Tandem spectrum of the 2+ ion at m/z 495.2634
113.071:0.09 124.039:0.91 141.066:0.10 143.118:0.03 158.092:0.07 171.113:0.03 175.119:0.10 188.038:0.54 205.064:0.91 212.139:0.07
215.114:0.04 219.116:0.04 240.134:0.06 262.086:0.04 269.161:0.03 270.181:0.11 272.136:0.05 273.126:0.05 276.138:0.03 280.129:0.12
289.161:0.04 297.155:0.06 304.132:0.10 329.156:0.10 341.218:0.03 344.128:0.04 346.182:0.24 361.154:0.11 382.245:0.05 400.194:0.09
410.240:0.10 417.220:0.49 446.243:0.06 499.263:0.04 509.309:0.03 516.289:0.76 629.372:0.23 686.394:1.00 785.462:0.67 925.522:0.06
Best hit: GM[Oxidation]VGIVAGGGR (prob. 99%)
Mods: oxidation on M2
Molecular formula: C40H72N14O13S
Monoisotopic mass: 988.5124 Da
Explained intensity: 73%
Cleavages seen: 8 of 10
Protein match: Large ribosomal subunit protein uL2 (RpL8, Q95V39)
Position in protein: 164-174
Protein's organism: Spodoptera frugiperda
Stretches of unproven order: G1-M2
Assignments: {"b(2)-CH4SO+": 141.066, "int. GI-CO": 143.118, "y(1)-NH3+": 158.092, "int. GI": 171.113, "y(1)+": 175.119, "b(2)+": 205.064, "y(2)-NH3+": 215.114, "b(3)-CH4SO+": 240.134, "int. VGI": 270.181, "y(3)-NH3+": 272.136, "a(3)+": 276.138, "y(3)+": 289.161, "b(4)-CH4SO+": 297.155, "b(3)+": 304.132, "y(4)-NH3+": 329.156, "int. GIVA": 341.218, "y(4)+": 346.182, "b(4)+": 361.154, "y(5)-NH3+": 400.194, "b(5)-CH4SO+": 410.240, "y(5)+": 417.220, "y(6)-NH3+": 499.263, "b(6)-CH4SO+": 509.309, "y(6)+": 516.289, "y(7)+": 629.372, "y(8)+": 686.394, "y(9)+": 785.462}

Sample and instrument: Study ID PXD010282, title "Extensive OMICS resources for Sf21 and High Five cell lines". The study's record names Spodoptera frugiperda and Trichoplusia ni. Sample details: strain: Sf21; material: cells; extract: tryptic peptides, high pH reversed-phase prefractionated; method: MaxQuant Andromeda peak list, HCD FTMS. Proteolytic enzyme: trypsin. Peaks come from MaxQuant's processed lists, in which most multiply charged fragments are given as 1+.